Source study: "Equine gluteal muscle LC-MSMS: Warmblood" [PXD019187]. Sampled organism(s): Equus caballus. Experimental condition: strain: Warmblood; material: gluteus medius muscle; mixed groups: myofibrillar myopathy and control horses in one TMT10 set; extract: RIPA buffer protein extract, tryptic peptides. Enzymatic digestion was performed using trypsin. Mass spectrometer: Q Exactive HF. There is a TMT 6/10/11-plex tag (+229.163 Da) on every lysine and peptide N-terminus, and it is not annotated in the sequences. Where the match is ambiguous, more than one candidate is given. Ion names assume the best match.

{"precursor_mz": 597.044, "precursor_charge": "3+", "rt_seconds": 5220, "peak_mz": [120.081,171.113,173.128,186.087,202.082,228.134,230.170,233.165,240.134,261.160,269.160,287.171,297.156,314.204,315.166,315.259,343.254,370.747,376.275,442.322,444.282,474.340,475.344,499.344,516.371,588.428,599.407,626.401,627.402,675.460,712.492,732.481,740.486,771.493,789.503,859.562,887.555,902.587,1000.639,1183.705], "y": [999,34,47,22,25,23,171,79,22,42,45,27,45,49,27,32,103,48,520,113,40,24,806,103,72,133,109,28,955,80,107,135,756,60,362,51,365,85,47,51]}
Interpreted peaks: 120.081 [imm(F)]; 627.402 [b4+]; 475.344 [y2+]; 740.486 [b5+]; 376.275 [y1+]; 887.555 [b6+]; 789.503 [y6+]; 230.170 [cleaved tag]; 732.481 [y5+]; 588.428 [y3+]; 442.322 [b2+]; 599.407 [a4+]; 712.492 [a5+]; 499.344 [b3+]; 343.254 [b1+]; 902.587 [y7+]; 675.460 [y4+]; 233.165 [int. IF-CO]; 771.493 [y6-H2O+]; 1183.705 [b10-H2O+]; 859.562 [a6+]; 1000.639 [b7+]; 261.160 [int. IF]; 171.113 [int. LG]; 315.259 [a1+]; 315.166 [int. LGGS]; 202.082 [int. GGS]; 228.134 [int. LGG]; 186.087 [int. GQ]
Proposed sequence: LVGQIFLGGSIVK (99%)
Formula: C79[13C]8H147N17[15N]2O20; Theoretical neutral mass: 1788.1279 Da; Explained intensity: 93%; Cleavages seen: 12 of 12; Source protein: Methanethiol oxidase (SELENBP1, F7CI32); Location: 460-472; Taxon: Equus caballus; Residues the ladder does not order: none